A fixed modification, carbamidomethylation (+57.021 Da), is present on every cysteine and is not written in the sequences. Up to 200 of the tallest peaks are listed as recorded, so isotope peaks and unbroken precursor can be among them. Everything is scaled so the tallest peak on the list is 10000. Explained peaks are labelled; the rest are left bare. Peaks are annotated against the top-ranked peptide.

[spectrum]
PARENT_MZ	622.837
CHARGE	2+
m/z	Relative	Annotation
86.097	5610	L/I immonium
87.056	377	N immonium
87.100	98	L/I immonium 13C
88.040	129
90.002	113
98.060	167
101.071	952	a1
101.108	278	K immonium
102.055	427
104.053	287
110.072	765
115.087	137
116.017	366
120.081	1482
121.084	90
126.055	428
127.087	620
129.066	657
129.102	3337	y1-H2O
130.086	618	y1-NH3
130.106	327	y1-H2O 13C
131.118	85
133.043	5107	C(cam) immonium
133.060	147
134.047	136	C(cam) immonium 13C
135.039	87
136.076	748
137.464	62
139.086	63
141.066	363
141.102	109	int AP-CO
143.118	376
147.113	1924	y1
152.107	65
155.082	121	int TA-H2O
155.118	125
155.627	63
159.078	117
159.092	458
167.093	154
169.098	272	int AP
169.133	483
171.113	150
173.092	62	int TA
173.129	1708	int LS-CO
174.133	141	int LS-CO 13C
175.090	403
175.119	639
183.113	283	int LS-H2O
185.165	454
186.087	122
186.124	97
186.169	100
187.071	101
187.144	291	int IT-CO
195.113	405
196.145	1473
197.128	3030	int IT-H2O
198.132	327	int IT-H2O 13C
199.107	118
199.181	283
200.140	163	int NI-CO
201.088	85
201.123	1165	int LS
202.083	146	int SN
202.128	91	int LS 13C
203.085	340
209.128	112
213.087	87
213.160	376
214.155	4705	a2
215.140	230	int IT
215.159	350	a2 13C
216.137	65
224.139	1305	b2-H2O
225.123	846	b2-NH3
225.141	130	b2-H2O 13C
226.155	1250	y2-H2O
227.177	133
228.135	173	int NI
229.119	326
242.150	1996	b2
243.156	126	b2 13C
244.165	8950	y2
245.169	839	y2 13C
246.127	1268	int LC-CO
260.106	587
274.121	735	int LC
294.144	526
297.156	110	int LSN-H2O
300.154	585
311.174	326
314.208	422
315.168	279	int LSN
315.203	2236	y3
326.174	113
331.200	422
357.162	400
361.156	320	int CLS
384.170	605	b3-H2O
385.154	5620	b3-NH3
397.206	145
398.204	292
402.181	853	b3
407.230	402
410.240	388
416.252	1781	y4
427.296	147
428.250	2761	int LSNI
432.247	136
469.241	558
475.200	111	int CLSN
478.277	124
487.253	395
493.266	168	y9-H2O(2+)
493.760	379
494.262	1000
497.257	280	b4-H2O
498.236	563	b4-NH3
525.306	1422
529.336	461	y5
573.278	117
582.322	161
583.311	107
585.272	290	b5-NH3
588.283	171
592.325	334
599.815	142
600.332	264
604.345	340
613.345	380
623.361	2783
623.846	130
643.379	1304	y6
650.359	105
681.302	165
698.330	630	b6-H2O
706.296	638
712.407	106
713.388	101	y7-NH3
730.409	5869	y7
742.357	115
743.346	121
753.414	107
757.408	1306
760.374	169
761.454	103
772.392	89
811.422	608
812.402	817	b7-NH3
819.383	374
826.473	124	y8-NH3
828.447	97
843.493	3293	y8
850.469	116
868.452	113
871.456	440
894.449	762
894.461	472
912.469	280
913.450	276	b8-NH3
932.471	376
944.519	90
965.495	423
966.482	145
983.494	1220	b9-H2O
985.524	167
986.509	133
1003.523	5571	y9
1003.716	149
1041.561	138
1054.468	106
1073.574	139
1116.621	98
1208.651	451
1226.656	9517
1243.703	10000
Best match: QLCLSNITAPK, 99%
PTMs: only the fixed ones | Molecular formula: C53H93N15O17S | Calculated monoisotopic mass: 1243.6595 Da | Intensity explained: 60% | Bonds covered: 9 of 10 | Taxon: Nematostella vectensis | Precursor neutral mass: 1243.659 Da

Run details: Organism of origin: Nematostella vectensis. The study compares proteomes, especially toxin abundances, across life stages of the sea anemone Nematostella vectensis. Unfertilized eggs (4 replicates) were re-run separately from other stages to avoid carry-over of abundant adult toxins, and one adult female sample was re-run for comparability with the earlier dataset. Peptides were generated by digestion with trypsin. Analysis was carried out on Q Exactive. Fragment peaks have been charge-reduced to 1+ wherever their charge could be determined.